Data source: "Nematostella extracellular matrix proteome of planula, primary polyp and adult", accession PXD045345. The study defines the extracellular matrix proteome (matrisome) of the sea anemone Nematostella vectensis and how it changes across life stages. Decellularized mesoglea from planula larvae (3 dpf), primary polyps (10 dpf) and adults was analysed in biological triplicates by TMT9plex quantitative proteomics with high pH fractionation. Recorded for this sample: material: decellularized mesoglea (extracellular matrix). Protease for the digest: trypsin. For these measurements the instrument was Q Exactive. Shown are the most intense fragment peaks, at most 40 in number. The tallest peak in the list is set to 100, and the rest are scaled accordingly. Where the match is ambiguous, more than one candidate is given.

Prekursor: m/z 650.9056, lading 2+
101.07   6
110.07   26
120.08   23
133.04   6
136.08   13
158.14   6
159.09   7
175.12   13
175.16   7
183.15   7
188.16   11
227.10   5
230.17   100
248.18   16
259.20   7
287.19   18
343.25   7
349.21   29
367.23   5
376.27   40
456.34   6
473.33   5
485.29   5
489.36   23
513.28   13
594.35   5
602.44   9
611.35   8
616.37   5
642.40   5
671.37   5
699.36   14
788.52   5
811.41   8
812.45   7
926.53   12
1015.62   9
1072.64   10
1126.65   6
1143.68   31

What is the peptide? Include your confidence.
[+229.1629]-GPEWILK[+229.1629]
Reliability: firm
Close rivals: none

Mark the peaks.
376.27 is y1 | 489.36 is y2 | 602.44 is y3 | 788.52 is y4 | 287.19 is b1 | 513.28 is b3 | 699.36 is b4 | 812.45 is b5 | 259.20 is a1 | 485.29 is a3 | 671.37 is a4 | 159.09 is immonium W | 230.17 is cleaved tag